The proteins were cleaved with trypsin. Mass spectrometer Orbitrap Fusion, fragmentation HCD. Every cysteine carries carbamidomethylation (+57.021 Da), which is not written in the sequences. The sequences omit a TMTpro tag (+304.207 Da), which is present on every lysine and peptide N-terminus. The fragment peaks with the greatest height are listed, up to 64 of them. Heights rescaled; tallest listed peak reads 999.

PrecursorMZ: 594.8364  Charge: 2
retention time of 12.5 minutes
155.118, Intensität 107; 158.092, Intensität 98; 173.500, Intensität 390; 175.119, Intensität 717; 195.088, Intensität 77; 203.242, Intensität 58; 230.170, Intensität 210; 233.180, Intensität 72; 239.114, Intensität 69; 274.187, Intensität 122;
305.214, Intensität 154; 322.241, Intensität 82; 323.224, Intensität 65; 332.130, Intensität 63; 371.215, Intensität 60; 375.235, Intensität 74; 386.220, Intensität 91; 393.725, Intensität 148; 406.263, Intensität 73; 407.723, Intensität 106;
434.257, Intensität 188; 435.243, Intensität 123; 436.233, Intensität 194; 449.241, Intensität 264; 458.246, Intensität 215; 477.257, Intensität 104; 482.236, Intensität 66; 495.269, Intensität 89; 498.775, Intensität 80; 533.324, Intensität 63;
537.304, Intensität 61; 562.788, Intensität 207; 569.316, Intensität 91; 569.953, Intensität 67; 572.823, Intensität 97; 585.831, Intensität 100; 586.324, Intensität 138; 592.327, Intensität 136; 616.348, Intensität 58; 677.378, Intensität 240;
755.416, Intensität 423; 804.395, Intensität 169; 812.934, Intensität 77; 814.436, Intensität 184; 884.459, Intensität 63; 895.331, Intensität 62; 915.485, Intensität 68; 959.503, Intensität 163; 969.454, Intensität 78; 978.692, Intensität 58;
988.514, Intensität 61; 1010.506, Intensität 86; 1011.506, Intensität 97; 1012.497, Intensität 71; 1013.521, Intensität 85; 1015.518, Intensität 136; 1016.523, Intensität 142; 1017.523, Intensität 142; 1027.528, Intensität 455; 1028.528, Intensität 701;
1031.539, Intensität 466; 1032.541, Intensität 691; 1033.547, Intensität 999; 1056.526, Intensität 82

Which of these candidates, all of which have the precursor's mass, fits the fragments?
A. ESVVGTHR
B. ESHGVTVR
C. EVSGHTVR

EVSGHTVR, option C. Matched b and y ions stand at 4 for A, 9 for B and 12 for C.

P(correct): 0.99
Identified fragments: 175.12 = y_1+ +R, 274.19 = y_2+ +V, 375.24 = y_3+ +T, 569.32 = y_5+ +GH, 755.42 = y_7+ +VS, 434.26 = b_1+ +E, 533.32 = b_2+ +V, 677.38 = b_4+ +SG, 814.44 = b_5+ +H, 407.72 = b_5++, 915.49 = b_6+ +T, 458.25 = b_6++, 158.09 = y_1-NH3+, 495.27 = y_4-NH3+, 449.24 = b_6-H2O++, 498.78 = b_7-H2O++, 406.26 = a_1+, 585.83 = precursor-H2O++, 586.32 = precursor-NH3++, 305.21 = tag ion